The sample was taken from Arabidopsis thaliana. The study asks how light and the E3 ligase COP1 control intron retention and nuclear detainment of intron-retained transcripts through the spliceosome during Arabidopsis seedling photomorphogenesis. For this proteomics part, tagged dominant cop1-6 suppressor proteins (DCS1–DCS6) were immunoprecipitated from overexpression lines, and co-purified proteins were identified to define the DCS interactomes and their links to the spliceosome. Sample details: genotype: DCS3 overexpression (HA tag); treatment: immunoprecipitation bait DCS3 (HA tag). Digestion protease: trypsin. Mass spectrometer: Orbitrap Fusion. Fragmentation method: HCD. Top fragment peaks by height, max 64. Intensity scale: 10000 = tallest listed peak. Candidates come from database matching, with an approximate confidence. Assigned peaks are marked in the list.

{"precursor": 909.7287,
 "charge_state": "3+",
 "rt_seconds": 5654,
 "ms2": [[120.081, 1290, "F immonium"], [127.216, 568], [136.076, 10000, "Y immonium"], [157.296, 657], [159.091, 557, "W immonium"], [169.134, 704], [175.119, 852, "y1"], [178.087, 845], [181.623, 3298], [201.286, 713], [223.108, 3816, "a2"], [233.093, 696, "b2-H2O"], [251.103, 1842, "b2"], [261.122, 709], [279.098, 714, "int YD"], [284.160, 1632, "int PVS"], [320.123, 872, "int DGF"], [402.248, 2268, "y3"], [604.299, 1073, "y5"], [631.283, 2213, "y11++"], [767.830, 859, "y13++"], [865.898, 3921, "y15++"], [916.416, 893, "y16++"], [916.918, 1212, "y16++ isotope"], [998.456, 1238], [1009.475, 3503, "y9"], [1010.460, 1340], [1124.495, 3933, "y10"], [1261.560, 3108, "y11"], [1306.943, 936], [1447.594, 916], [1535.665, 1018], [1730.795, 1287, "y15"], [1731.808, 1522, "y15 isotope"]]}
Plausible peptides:
1. YSYDGFYTPVSWHDGSNFSDVQR [90%]
Calculated monoisotopic mass: 2726.1674 Da
Explained intensity: 79%
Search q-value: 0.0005
Precursor neutral mass: 2726.164 Da
Order not shown by the fragments: Y1-S2, Y3-Y7, P9-V10, S11-W12, G15-F18, S19-D20, V21-Q22